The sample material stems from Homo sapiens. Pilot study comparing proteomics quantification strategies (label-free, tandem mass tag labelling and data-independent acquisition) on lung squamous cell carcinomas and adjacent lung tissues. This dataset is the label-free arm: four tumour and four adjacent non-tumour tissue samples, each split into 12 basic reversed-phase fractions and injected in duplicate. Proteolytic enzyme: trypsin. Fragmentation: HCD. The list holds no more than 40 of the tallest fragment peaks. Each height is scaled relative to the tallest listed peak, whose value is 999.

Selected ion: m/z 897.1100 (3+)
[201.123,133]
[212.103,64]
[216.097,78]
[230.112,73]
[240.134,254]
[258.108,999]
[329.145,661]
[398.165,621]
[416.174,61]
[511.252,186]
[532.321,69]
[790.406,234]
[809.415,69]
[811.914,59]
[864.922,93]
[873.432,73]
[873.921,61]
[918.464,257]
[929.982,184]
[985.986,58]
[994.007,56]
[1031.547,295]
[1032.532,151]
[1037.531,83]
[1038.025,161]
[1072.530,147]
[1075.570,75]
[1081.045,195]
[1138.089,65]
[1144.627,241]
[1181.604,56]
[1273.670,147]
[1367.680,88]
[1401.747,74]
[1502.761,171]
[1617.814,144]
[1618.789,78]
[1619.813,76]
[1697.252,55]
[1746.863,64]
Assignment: (carb)-DVASLSSQLQDTQELLQEETRQK
Posterior probability: 99%
Modifications: carbamylation on the N-terminus; Cleavages seen: 17 of 22; Residues whose order the peaks leave open: D1-V2, T20-K23
Peak assignments:
201.123,SL internal
216.097,SQ internal
230.112,a_2+
258.108,b_2+
329.145,b_3+
398.165,b_4-H2O+
416.174,b_4+
511.252,b_5-H2O+
532.321,y_4+
790.406,y_6+
809.415,y_13++
864.922,y_14-NH3++
873.432,y_14++
918.464,y_7+
929.982,y_15++
994.007,y_16++
1031.547,y_8+
1037.531,y_17++
1038.025,y_17++ M+1
1072.530,b_10+
1081.045,y_18++
1144.627,y_9+
1273.670,y_10+
1401.747,y_11+
1502.761,y_12+
1617.814,y_13+